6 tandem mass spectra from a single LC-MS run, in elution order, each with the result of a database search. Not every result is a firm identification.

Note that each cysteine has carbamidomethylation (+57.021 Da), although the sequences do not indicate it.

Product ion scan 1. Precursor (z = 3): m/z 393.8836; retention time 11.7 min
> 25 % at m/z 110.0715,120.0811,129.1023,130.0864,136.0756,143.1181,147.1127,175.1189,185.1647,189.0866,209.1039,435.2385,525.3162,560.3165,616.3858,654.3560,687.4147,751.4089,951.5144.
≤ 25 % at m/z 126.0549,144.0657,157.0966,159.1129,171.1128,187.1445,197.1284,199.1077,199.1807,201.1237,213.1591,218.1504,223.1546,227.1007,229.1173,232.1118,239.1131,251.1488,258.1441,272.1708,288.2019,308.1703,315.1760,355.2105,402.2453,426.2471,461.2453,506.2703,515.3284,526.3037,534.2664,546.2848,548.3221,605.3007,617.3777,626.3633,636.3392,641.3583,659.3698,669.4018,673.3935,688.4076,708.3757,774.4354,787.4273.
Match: VIDTPEVAHAK
Est. probability: 99%
Chemical formula: C52H86N14O17
Calculated mass: 1178.6295 Da
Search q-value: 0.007
Protein match: Pupal cuticle protein (LOC113218932, A0A7M7MM05)
Neutral mass: 1178.629 Da
Assigned peaks: {"H immonium": 110.0715, "y1-H2O": 129.1023, "y1-NH3": 130.0864, "y1": 147.1127, "a2": 185.1647, "y2-NH3": 201.1237, "b2": 213.1591, "y2": 218.1504, "internal-VAH": 308.1703, "y3": 355.2105, "y4": 426.2471, "y5": 525.3162, "internal-PEVAH": 534.2664, "internal-PEVAHA": 605.3007, "y6-H2O": 636.3392, "y6": 654.3560, "y7": 751.4089}

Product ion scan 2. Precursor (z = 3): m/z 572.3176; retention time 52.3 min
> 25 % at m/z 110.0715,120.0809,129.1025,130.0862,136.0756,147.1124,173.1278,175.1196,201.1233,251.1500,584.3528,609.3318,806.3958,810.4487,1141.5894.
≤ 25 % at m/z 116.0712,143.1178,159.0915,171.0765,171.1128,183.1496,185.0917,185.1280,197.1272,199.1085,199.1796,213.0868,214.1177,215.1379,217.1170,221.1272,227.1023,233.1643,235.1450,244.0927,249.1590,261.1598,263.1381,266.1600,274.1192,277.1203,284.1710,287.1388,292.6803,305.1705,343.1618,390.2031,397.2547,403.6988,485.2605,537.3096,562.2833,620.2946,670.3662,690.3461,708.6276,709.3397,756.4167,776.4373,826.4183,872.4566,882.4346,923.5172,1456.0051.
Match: SITTFEILPEPPSKR
Est. probability: 75%
Neutral mass: 1713.931 Da
Assigned peaks: {"F immonium": 120.0809, "a2": 173.1278, "y1": 175.1196, "b2": 201.1233, "y4-H2O++": 235.1450, "y5++": 292.6803, "internal-FEI": 390.2031, "y5": 584.3528, "y7": 810.4487}

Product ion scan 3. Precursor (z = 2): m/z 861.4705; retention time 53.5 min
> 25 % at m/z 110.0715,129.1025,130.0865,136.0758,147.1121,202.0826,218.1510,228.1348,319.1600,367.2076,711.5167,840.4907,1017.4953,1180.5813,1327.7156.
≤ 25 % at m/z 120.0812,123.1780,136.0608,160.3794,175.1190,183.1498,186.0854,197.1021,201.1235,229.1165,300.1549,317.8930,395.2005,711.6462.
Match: GISHPGFSVGGPLANIAK
Est. probability: 60%
Neutral mass: 1720.926 Da
Assigned peaks: {"H immonium": 110.0715, "F immonium": 120.0812, "y1-H2O": 129.1025, "y1-NH3": 130.0865, "y1": 147.1121, "y2-NH3": 201.1235, "y2": 218.1510, "a4": 367.2076, "b4": 395.2005, "y9": 840.4907, "y14": 1327.7156}

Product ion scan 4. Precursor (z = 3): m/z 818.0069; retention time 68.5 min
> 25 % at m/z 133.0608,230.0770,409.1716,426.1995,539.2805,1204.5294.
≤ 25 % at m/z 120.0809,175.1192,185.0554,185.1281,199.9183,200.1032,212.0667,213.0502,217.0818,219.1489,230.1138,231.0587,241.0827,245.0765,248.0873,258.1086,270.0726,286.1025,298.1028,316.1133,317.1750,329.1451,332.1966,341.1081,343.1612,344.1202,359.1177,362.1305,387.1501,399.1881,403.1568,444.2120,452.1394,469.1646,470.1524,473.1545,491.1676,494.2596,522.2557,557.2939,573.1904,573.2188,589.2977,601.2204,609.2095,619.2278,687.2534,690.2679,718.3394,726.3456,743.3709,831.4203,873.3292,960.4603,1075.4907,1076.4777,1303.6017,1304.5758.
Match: DNLTLWTSDTQGDADEAQEGGDN
Est. probability: 99%
Chemical formula: C98H146N28O46
Calculated mass: 2450.9946 Da
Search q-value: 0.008
Protein match: 14-3-3 protein zeta (LOC102655329, A0A7M7GTZ8)
Neutral mass: 2450.999 Da
Assigned peaks: {"y1": 133.0608, "internal-AQ": 200.1032, "b2-H2O": 212.0667, "b2-NH3": 213.0502, "internal-DT": 217.0818, "b2": 230.0770, "internal-TQ": 230.1138, "y2-NH3": 231.0587, "internal-DE": 245.0765, "y2": 248.0873, "internal-QE": 258.1086, "internal-ADE-H2O": 298.1028, "internal-ADE": 316.1133, "internal-EAQ": 329.1451, "b3": 343.1612, "y4-H2O": 344.1202, "internal-GDAD": 359.1177, "y4": 362.1305, "internal-ADEA": 387.1501, "b4-H2O": 426.1995, "b4": 444.2120, "y5": 491.1676, "b5-H2O": 539.2805, "b5": 557.2939, "y6-H2O": 601.2204, "y6": 619.2278, "y7": 690.2679, "b6-NH3": 726.3456, "b6": 743.3709}
Likely interfering peptide: LAFVEDELEVAEDR (2+, m/z 817.90): y1 175.1192, b2 185.1281, b3 332.1966, y5 589.2977, y6 718.3394, y7 831.4203, y8 960.4603, y9 1075.4907, y10 1204.5294, y11 1303.6017

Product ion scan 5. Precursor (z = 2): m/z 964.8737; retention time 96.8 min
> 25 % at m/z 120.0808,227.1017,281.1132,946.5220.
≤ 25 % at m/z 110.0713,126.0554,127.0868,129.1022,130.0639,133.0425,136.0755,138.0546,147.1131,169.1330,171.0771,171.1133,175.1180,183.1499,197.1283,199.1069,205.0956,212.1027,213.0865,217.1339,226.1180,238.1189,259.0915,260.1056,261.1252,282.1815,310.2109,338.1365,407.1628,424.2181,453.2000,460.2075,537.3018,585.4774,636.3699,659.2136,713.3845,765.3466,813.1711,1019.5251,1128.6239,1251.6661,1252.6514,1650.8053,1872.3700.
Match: EEPEPESDDDMGFGLFD
Est. probability: 55%
Neutral mass: 1927.733 Da
Assigned peaks: {"F immonium": 120.0808, "b2": 259.0915, "y2": 281.1132, "b3-H2O": 338.1365, "internal-EPEP": 453.2000, "internal-PESDDD": 659.2136}

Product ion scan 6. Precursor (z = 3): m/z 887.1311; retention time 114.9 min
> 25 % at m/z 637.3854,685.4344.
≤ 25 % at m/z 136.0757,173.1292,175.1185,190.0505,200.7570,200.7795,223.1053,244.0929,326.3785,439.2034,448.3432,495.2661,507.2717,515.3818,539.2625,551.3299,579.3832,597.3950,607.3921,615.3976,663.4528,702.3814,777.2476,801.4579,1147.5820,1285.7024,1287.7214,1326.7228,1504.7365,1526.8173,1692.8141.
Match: SLQDIIAILGMDELSEEDKLTVAR
Est. probability: 55%
Neutral mass: 2658.371 Da
Assigned peaks: {"a2": 173.1292, "y1": 175.1185, "y10": 1147.5820, "y13": 1504.7365, "y15": 1692.8141}

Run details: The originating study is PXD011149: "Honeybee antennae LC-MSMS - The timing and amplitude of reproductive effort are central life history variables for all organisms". Biological source: Apis mellifera. Digested with trypsin. Mass spectrometer used: Q Exactive.